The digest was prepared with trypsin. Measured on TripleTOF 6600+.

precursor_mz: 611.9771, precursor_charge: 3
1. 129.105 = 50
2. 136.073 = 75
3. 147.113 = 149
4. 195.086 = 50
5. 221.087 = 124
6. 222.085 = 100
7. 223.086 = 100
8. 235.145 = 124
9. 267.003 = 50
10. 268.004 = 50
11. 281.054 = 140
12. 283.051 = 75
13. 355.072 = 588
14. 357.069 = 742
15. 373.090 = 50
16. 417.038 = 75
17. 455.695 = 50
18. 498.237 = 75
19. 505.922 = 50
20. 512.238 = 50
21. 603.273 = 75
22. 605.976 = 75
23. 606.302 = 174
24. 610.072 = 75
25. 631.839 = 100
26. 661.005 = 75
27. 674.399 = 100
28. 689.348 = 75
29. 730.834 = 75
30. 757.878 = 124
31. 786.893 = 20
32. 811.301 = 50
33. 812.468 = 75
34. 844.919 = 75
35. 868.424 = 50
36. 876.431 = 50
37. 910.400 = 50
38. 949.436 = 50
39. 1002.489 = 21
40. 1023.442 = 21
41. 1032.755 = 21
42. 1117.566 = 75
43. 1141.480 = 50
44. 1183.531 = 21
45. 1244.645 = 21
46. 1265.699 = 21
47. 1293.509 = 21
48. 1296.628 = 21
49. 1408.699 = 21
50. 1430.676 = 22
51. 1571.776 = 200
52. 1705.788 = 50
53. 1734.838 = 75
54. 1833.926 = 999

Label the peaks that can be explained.
147.113 [y1 +K], 674.399 [y5], 631.839 [y11^2], 689.348 [y12^2 +D], 757.878 [y13^2 +H], 1571.776 [y14 +G], 1734.838 [y15 +Y], 455.695 [b9^2], 512.238 [b10^2 +L], 730.834 [b13^2 +HNW], 1244.645 [y11-H2O], 235.145 [a2], 605.976 [precursor-H2O^3], 606.302 [precursor-NH3^3], 136.073 [imm Y]

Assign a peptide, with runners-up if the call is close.
1. VYGHDGSGHLHNWVKK - firm, 99%